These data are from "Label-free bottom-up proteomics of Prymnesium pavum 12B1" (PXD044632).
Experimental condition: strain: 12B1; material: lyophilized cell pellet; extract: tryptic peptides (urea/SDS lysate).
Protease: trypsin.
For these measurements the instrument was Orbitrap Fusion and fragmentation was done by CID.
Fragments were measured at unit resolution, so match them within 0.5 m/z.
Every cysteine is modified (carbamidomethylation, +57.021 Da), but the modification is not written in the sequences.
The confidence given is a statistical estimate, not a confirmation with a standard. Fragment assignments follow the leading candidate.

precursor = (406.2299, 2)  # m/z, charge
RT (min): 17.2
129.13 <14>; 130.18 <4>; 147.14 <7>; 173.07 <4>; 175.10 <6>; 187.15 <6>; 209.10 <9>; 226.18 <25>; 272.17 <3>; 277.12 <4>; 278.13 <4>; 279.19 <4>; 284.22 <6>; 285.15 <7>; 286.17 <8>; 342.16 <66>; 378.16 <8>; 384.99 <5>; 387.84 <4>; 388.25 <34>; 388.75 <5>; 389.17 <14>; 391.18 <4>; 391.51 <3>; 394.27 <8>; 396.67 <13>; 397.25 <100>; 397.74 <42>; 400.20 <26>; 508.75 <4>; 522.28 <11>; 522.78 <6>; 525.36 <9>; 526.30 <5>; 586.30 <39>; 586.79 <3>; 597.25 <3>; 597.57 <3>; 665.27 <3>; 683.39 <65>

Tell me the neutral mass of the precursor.
Applying (m/z − 1.00728) × 2 yields 810.445 Da.

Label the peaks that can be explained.
175.10 [y1 +R]; 272.17 [y2 +P]; 400.20 [y4 +GA]; 586.30 [y5 +W]; 683.39 [y6 +P]; 342.16 [y6^2]; 226.18 [b2 +KP]; 209.10 [b2-NH3]; 394.27 [b3-H2O]; 522.28 [b5-H2O]; 397.25 [precursor-H2O^2]

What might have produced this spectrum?
KPWGAPR
Estimated confidence: near certain, 98%

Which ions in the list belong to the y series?
y1, y2, y4, y5 and y6.

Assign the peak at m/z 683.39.
m/z 683.39 corresponds to y6, i.e. the last 6 residues (PWGAPR), charge 1+.

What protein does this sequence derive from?
cellulose 1,4-beta-cellobiosidase (non-reducing end) (AB1Y20_001061, A0AB34K770), residues 437 to 443.

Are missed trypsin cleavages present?
Missed sites: 0.